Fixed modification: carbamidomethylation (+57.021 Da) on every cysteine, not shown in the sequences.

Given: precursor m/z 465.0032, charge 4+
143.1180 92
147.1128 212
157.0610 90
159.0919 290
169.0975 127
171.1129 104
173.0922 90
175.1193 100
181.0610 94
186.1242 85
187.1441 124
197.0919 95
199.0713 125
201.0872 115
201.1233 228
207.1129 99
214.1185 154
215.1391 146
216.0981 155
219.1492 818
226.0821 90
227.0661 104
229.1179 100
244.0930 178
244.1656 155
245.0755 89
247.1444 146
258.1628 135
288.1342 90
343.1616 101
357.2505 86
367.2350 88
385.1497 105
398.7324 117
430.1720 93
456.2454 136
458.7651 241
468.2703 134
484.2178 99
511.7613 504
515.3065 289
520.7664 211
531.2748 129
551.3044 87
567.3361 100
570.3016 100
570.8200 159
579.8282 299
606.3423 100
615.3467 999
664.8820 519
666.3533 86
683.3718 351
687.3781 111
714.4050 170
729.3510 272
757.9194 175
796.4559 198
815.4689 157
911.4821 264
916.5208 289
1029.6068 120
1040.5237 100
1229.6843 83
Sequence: VNEWVAEITKRPASEK [99%]
PTMs: none | Molecular formula: C82H133N23O26 | Monoisotopic mass: 1855.9792 Da | Mass error: +2.4 ppm | Intensity explained: 51% | Bond coverage: 11 of 15 | Measured neutral mass: 1855.984 Da | Order taken from the database: V1-N2, P12-E15
Peak annotations: 143.1180 -> internal-VA-CO | 147.1128 -> y1+ | 159.0919 -> immonium W | 169.0975 -> internal-PA | 171.1129 -> internal-VA | 173.0922 -> y3-H2O++ | 186.1242 -> a2+ | 187.1441 -> internal-IT-CO | 197.0919 -> b2-NH3+ | 201.0872 -> internal-AE | 214.1185 -> b2+ | 215.1391 -> internal-IT | 216.0981 -> internal-NE-CO | 226.0821 -> internal-NE-H2O | 244.0930 -> internal-NE | 343.1616 -> b3+ | 430.1720 -> internal-NEW | 458.7651 -> y8++ | 515.3065 -> y9++ | 531.2748 -> y5+ | 570.8200 -> y10-H2O++ | 579.8282 -> y10++ | 606.3423 -> y11-H2O++ | 615.3467 -> y11++ | 664.8820 -> y12++ | 687.3781 -> y6+ | 757.9194 -> y13++ | 815.4689 -> y7+ | 916.5208 -> y8+ | 1029.6068 -> y9+ | 1229.6843 -> y11+

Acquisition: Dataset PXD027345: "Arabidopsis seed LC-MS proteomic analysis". The sample originates from Arabidopsis thaliana. Sample details: strain: Columbia-0; material: germinating seeds; genotype: wild type; extract: total protein, chloroform/methanol precipitation, tryptic digest. The sample was digested using trypsin. Precursors were fragmented using HCD; instrument: Q Exactive HF.